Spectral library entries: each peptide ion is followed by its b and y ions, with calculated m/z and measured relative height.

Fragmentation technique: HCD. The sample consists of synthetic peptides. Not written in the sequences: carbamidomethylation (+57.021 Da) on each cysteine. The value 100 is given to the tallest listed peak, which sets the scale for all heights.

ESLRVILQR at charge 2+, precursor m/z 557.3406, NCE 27
  492.82/100.00% y8++
  175.12/54.98% y1
  939.56/25.00% b8
  628.41/17.00% y5
  416.26/11.00% y3
  811.50/11.00% b7
  698.42/10.00% b6
  303.18/8.00% y2
  486.27/7.00% b4
  217.08/4.00% b2
  392.76/2.00% y6++
  470.28/2.00% b8++

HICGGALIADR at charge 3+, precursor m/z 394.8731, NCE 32
  361.18/100.00% y3
  474.27/83.01% y4
  596.26/66.02% b6
  175.12/64.01% y1
  525.22/32.01% b5
  251.15/26.00% b2
  709.35/17.00% b7
  587.35/16.00% y5
  290.15/11.00% y2
  468.20/7.00% b4
  411.18/4.00% b3
  234.60/3.00% b4++
  181.10/2.00% y3++
  237.64/2.00% y4++
  263.12/2.00% b5++
  658.39/2.00% y6
  206.09/1.00% b3++

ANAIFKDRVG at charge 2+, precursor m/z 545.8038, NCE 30
  721.40/100.00% y6
  257.12/77.78% b3
  186.09/41.67% b2
  453.26/34.72% y8++
  574.33/29.17% y5
  834.48/26.39% y7
  510.29/22.22% y9++
  446.24/18.05% y4
  905.52/18.05% y8
  417.75/13.89% y7++
  361.20/12.50% y6++
  370.21/11.11% b4
  331.21/9.72% y3
  458.75/9.72% b8++
  508.29/4.17% b9++
  517.28/2.78% b5

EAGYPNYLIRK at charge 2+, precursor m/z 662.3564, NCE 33
  903.54/100.00% y7
  452.27/26.00% y7++
  258.11/16.00% b3
  1123.63/11.00% y9
  806.49/9.00% y6
  692.45/8.00% y5
  529.38/6.00% y4
  201.09/5.00% b2
  303.21/4.00% y2
  416.30/4.00% y3
  533.81/3.00% y8++
  1066.60/3.00% y8
  147.11/2.00% y1
  562.32/2.00% y9++
  421.17/1.00% b4
  597.84/1.00% y10++

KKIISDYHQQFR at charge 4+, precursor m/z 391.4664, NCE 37
  578.30/100.00% y4
  358.19/54.00% y5++
  715.36/37.99% y5
  129.10/36.01% b2++
  175.12/34.01% y1
  450.25/32.01% y3
  322.19/22.00% y2
  439.72/12.00% y6++
  540.75/11.00% y8++
  878.43/11.00% y6
  370.28/8.00% b3
  242.19/7.00% b4++
  497.23/6.00% y7++
  1080.49/6.00% y8
  257.20/4.00% b2

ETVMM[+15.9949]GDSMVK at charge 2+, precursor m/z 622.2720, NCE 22
  636.30/100.00% y6
  914.38/83.98% y8
  783.34/81.01% y7
  457.69/68.99% y8++
  507.23/48.00% y9++
  1013.45/29.00% y9
  147.11/26.00% y1
  231.10/15.00% b2
  330.17/12.00% b3
  464.25/12.00% y4
  246.18/9.00% y2
  557.75/9.00% y10++
  461.21/7.00% b4
  579.28/7.00% y5
  608.24/7.00% b5
  392.17/3.00% y7++
  1097.43/3.00% b10
  377.22/2.00% y3

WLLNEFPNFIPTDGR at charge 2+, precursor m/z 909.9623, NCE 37
  232.14/100.00% y2
  545.27/81.98% y5
  1016.52/75.98% y9
  300.17/33.01% b2
  1163.58/23.00% y10
  175.12/14.00% y1
  658.35/14.00% y6
  1292.63/11.00% y11
  1406.67/11.00% y12
  919.46/10.00% y8
  1519.75/8.00% y13
  805.42/7.00% y7
  347.17/5.00% y3

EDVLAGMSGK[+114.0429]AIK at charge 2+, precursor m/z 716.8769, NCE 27
  905.49/100.00% y8
  976.52/85.99% y9
  344.15/60.01% b3
  245.08/33.01% b2
  717.43/33.01% y6
  1089.61/30.00% y10
  457.23/16.00% b4
  848.47/16.00% y7
  630.39/13.00% y5
  528.27/12.00% b5
  545.31/10.00% y10++
  147.11/8.00% y1
  331.23/6.00% y3
  594.84/6.00% y11++
  585.29/5.00% b6
  488.77/4.00% y9++
  260.20/3.00% y2
  573.37/2.00% y4
  1188.68/2.00% y11
  1286.64/2.00% b12
  803.36/1.00% b8
  1102.52/1.00% b10
  1173.56/1.00% b11

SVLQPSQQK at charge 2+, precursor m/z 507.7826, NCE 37
  587.31/100.00% y5
  187.11/43.99% b2
  490.26/14.00% y4
  300.19/9.00% b3
  275.17/8.00% y2
  828.46/8.00% y7
  403.23/4.00% y3
  147.11/3.00% y1
  294.16/3.00% y5++
  715.37/2.00% y6

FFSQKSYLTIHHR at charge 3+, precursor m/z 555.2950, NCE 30
  685.37/100.00% y11++
  449.24/64.40% y3
  663.37/49.15% y5
  175.12/37.28% y1
  312.18/33.89% y2
  577.83/32.20% y9++
  295.14/28.81% b2
  562.32/28.81% y4
  758.90/27.12% y12++
  1026.55/25.42% y8
  225.12/22.03% y3++
  776.45/18.64% y6
  676.85/16.94% b11++
  513.78/13.56% y8++
  332.19/11.87% y5++
  939.52/11.87% y7
  281.66/10.17% y4++
  888.43/8.47% b7
  641.85/6.78% y10++
  1102.56/6.78% b9
  1154.64/6.78% y9
  388.73/3.39% y6++
  638.33/3.39% b5
  725.36/3.39% b6
  1001.51/3.39% b8
  470.26/1.70% y7++

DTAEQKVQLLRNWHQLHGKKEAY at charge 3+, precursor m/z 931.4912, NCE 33
  217.08/100.00% b2
  695.37/93.31% y6
  417.16/86.67% b4
  510.26/86.67% y4
  832.43/86.67% y7
  1060.58/79.98% y17++
  182.08/66.65% y1
  860.45/66.65% b14++
  1011.05/66.65% y16++
  288.12/46.66% b3
  772.38/46.66% b7
  924.48/39.99% b15++
  1124.63/39.99% y18++
  638.35/33.33% y5
  1188.66/33.33% y19++
  947.02/26.66% y15++
  1142.11/26.66% b19++
  253.12/20.00% y2

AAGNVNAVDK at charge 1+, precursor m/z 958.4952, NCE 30
  546.29/100.00% y5
  598.29/93.99% b7
  413.21/50.98% b5
  432.25/48.00% y4
  314.15/39.99% b4
  697.36/37.99% b8
  262.14/35.01% y2
  816.42/33.01% y8
  527.26/29.00% b6
  645.36/26.00% y6
  361.21/21.00% y3
  147.11/8.00% y1

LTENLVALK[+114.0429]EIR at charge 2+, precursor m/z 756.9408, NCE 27
  843.50/100.00% y6
  942.57/83.01% y7
  772.47/29.00% y5
  659.38/25.00% y4
  458.22/20.00% b4
  571.31/20.00% b5
  1055.66/17.00% y8
  1169.70/17.00% y9
  417.25/12.00% y3
  1298.74/11.00% y10
  700.40/10.00% y11++
  175.12/9.00% y1
  215.14/9.00% b2
  288.20/9.00% y2
  670.38/9.00% b6
  649.88/8.00% y10++
  741.41/5.00% b7
  585.35/3.00% y9++
  1096.64/3.00% b9
  344.18/2.00% b3
  854.50/2.00% b8
  1225.68/2.00% b10
  1338.76/2.00% b11
  1399.79/2.00% y11
  528.33/1.00% y8++